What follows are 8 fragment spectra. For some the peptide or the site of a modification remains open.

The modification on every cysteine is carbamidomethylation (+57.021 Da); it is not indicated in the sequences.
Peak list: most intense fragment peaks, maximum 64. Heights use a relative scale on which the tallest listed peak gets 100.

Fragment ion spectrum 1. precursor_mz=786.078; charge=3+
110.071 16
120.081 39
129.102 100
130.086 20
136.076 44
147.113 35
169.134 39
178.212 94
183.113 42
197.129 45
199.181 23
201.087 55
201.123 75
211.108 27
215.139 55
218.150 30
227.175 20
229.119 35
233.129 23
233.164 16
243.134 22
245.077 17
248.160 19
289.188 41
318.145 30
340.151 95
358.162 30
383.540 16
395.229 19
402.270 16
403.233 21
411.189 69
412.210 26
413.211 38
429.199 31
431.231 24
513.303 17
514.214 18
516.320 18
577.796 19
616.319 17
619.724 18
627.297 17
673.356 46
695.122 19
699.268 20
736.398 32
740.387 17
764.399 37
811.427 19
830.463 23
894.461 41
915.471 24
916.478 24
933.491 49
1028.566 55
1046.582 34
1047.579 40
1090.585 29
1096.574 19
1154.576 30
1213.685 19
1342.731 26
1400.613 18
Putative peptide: unassigned

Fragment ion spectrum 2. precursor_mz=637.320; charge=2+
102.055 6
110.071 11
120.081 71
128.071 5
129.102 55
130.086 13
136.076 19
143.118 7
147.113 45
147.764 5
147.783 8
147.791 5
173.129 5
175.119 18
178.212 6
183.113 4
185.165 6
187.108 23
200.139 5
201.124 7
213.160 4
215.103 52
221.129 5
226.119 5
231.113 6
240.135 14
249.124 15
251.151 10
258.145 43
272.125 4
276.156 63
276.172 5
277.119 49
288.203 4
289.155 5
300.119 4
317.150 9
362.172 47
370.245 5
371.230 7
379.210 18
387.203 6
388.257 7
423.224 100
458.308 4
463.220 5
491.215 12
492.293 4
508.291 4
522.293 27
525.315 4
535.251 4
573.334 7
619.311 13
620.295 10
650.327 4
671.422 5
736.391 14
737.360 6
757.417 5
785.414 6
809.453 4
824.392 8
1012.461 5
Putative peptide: not identified

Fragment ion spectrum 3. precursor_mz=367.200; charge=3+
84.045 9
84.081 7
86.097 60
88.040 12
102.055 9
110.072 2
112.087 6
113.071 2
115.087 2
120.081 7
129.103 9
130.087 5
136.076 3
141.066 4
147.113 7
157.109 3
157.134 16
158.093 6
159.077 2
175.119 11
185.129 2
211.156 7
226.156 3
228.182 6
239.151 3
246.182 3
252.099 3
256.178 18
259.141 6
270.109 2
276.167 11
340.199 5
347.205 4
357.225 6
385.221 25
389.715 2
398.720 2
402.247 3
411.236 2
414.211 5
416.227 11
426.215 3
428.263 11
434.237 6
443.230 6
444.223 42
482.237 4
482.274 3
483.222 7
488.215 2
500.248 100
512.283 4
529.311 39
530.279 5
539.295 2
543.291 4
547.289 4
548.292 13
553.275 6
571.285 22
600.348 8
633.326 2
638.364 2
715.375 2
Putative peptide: N(deam)RIDSKHTK
Probability: 0.98
Calculated mass: 1098.5782 Da
What each peak is:
84.045 9 ?
84.081 7 imm K-NH3
86.097 60 imm L/I
88.040 12 a1
102.055 9 ?
110.072 2 imm H
112.087 6 imm R-NH3
113.071 2 ?
115.087 2 ?
120.081 7 ?
129.103 9 y1-H2O
130.087 5 y1-NH3
136.076 3 ?
141.066 4 ?
147.113 7 y1
157.109 3 ?
157.134 16 ?
158.093 6 ?
159.077 2 ?
175.119 11 ?
185.129 2 ?
211.156 7 ?
226.156 3 ?
228.182 6 ?
239.151 3 ?
246.182 3 ?
252.099 3 ?
256.178 18 ?
259.141 6 ?
270.109 2 ?
276.167 11 ?
340.199 5 ?
347.205 4 ?
357.225 6 a3
385.221 25 b3
389.715 2 ?
398.720 2 ?
402.247 3 ?
411.236 2 ?
414.211 5 ?
416.227 11 ?
426.215 3 ?
428.263 11 ?
434.237 6 ?
443.230 6 ?
444.223 42 ?
482.237 4 b4-H2O
482.274 3 ?
483.222 7 b4-NH3
488.215 2 ?
500.248 100 b4
512.283 4 ?
529.311 39 ?
530.279 5 ?
539.295 2 ?
543.291 4 ?
547.289 4 ?
548.292 13 ?
553.275 6 ?
571.285 22 ?
600.348 8 y5
633.326 2 ?
638.364 2 ?
715.375 2 b6

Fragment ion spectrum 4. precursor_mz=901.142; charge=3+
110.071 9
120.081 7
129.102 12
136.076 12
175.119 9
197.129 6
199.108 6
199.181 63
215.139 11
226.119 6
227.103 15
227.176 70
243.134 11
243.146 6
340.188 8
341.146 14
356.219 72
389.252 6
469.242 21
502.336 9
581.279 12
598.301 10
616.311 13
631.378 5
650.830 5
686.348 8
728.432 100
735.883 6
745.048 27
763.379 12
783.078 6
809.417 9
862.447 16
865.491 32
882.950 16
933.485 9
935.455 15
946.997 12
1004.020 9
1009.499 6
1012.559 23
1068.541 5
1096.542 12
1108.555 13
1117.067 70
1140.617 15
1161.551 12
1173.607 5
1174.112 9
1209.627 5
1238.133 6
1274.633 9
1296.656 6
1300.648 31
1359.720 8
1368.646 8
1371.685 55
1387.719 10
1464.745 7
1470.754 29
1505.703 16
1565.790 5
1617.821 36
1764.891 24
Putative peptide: LIEIPENKFFVACQFHPELITR
Probability: 0.99
Calculated mass: 2700.4098 Da
What each peak is:
110.071 9 imm H
120.081 7 imm F
129.102 12 ?
136.076 12 ?
175.119 9 y1
197.129 6 int(IT-H2O)
199.108 6 int(PE-CO)
199.181 63 a2
215.139 11 int(IT)
226.119 6 ?
227.103 15 int(PE)
227.176 70 b2
243.134 11 int(IE)
243.146 6 int(NK)
340.188 8 int(EIP)
341.146 14 int(PEN)
356.219 72 b3
389.252 6 y3
469.242 21 int(PENK)
502.336 9 y4
581.279 12 ?
598.301 10 ?
616.311 13 int(PENKF)
631.378 5 y5
650.830 5 y10++
686.348 8 y11++
728.432 100 y6
735.883 6 y12++
745.048 27 ?
763.379 12 int(PENKFF)
783.078 6 ?
809.417 9 ?
862.447 16 ?
865.491 32 y7
882.950 16 y14++
933.485 9 ?
935.455 15 ?
946.997 12 y15++
1004.020 9 y16++
1009.499 6 ?
1012.559 23 y8
1068.541 5 y17++
1096.542 12 ?
1108.555 13 y18-NH3++
1117.067 70 y18++
1140.617 15 y9
1161.551 12 ?
1173.607 5 y19++
1174.112 9 y19++ iso1
1209.627 5 ?
1238.133 6 y20++
1274.633 9 ?
1296.656 6 ?
1300.648 31 y10
1359.720 8 ?
1368.646 8 ?
1371.685 55 y11
1387.719 10 ?
1464.745 7 ?
1470.754 29 y12
1505.703 16 ?
1565.790 5 ?
1617.821 36 y13
1764.891 24 y14

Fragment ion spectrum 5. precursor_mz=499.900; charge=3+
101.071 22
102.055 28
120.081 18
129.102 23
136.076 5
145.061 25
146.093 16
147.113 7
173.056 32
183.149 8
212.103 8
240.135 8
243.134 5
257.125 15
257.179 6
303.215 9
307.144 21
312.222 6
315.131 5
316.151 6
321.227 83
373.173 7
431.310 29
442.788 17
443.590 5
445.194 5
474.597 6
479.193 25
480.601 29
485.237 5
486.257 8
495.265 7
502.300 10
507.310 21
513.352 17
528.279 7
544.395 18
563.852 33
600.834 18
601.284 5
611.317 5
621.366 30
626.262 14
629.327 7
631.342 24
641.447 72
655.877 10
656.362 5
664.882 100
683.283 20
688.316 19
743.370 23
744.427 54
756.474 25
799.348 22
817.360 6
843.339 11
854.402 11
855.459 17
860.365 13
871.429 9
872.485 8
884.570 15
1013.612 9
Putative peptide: none found

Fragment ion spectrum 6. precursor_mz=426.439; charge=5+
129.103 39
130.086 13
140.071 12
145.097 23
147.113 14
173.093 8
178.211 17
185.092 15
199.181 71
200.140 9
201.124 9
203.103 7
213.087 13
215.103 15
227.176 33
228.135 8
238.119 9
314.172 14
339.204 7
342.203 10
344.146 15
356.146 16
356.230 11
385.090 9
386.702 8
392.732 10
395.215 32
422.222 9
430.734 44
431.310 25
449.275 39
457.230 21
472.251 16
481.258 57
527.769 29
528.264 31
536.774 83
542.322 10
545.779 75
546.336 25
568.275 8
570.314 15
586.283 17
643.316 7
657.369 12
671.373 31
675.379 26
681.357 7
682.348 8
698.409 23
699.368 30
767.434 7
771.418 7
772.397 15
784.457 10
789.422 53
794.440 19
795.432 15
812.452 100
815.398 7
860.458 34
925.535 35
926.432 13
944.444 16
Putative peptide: no peptide assigned

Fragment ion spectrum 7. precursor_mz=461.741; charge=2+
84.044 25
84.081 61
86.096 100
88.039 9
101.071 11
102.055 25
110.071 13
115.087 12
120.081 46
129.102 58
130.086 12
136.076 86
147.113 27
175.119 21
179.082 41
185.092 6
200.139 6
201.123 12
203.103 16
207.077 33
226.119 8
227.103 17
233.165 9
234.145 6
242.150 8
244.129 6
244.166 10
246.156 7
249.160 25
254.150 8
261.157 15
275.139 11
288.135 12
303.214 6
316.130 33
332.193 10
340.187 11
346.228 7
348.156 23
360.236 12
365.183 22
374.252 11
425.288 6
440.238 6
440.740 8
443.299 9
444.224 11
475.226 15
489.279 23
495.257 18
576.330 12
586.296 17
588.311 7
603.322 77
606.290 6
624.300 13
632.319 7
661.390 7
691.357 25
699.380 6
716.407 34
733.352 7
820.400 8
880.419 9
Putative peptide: (ac)-YINEGRK as its M+1 isotope
Probability: 0.90
Calculated mass: 920.4716 Da
What each peak is:
84.044 25 imm E-H2O
84.081 61 imm K-NH3
86.096 100 imm L/I
88.039 9 ?
101.071 11 ?
102.055 25 imm E
110.071 13 ?
115.087 12 ?
120.081 46 ?
129.102 58 y1-H2O
130.086 12 y1-NH3
136.076 86 imm Y
147.113 27 y1
175.119 21 ?
179.082 41 ?
185.092 6 ?
200.139 6 ?
201.123 12 ?
203.103 16 ?
207.077 33 ?
226.119 8 ?
227.103 17 ?
233.165 9 ?
234.145 6 ?
242.150 8 ?
244.129 6 ?
244.166 10 ?
246.156 7 ?
249.160 25 ?
254.150 8 ?
261.157 15 ?
275.139 11 ?
288.135 12 ?
303.214 6 y2
316.130 33 ?
332.193 10 ?
340.187 11 ?
346.228 7 ?
348.156 23 ?
360.236 12 y3
365.183 22 ?
374.252 11 ?
425.288 6 ?
440.238 6 ?
440.740 8 ?
443.299 9 ?
444.224 11 ?
475.226 15 ?
489.279 23 y4
495.257 18 ?
576.330 12 ?
586.296 17 y5-NH3
588.311 7 ?
603.322 77 y5
606.290 6 ?
624.300 13 ?
632.319 7 ?
661.390 7 ?
691.357 25 ?
699.380 6 y6-NH3
716.407 34 y6
733.352 7 ?
820.400 8 ?
880.419 9 ?

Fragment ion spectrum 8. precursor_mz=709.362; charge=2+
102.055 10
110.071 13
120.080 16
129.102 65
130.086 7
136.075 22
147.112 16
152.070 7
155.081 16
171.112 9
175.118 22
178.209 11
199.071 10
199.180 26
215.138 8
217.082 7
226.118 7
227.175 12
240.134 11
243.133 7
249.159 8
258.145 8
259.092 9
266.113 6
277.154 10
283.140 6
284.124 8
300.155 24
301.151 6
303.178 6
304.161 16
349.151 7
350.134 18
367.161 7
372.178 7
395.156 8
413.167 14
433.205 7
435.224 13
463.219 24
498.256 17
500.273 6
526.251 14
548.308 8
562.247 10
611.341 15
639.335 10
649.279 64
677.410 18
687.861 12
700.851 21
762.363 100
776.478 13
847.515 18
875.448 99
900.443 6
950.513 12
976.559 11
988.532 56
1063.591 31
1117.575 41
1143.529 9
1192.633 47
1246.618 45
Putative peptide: none found

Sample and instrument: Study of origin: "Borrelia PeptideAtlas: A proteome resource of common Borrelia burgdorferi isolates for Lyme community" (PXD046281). Organism of origin: Borreliella burgdorferi. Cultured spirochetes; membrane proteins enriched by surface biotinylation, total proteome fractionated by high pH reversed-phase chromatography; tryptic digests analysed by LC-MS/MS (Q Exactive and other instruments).